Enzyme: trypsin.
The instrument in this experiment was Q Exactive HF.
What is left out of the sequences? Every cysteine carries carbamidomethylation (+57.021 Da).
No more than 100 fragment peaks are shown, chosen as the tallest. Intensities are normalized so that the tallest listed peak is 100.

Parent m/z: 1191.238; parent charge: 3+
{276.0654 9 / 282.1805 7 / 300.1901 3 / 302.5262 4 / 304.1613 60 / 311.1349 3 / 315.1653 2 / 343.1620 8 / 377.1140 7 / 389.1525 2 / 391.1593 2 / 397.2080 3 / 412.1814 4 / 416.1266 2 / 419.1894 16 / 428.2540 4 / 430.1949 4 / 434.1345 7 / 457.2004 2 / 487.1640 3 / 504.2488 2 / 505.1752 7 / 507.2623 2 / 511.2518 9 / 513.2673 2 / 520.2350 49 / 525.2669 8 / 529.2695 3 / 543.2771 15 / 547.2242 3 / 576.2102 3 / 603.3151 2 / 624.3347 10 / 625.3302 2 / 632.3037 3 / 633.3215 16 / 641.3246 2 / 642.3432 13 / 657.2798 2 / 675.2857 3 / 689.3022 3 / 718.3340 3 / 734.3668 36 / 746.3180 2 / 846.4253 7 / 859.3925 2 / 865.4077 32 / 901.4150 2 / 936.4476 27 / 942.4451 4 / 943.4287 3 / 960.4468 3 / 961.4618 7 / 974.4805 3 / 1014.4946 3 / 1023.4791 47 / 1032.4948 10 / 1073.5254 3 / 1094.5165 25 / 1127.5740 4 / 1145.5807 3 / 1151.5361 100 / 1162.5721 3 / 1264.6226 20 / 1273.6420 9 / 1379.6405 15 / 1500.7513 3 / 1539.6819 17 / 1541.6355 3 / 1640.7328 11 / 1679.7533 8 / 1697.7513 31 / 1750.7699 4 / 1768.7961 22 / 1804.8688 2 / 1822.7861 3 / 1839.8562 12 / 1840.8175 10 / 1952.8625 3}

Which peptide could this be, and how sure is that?
LSVQDVGFDALQSGTTLAAGTCDIGASAMTITDER, 0.99

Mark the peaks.
304.1613 y2, 419.1894 y3, 520.2350 y4, 633.3215 y5, 734.3668 y6, 865.4077 y7, 936.4476 y8, 1023.4791 y9, 1094.5165 y10, 1151.5361 y11, 1264.6226 y12, 1379.6405 y13, 1539.6819 y14, 1640.7328 y15, 1697.7513 y16, 1768.7961 y17, 300.1901 b3, 428.2540 b4, 543.2771 b5, 642.3432 b6, 846.4253 b8, 961.4618 b9, 1032.4948 b10, 1145.5807 b11, 1273.6420 b12, 1679.7533 y16-H2O, 1750.7699 y17-H2O, 1822.7861 y18-NH3, 282.1805 b3-H2O, 525.2669 b5-H2O, 624.3347 b6-H2O, 1014.4946 b10-H2O, 1127.5740 b11-H2O, 1500.7513 b15-H2O, 276.0654 int CD, 315.1653 int SVQ, 343.1620 int VQD, 377.1140 int TCD, 391.1593 int GFDA, 430.1949 int SVQD, 434.1345 int GTCD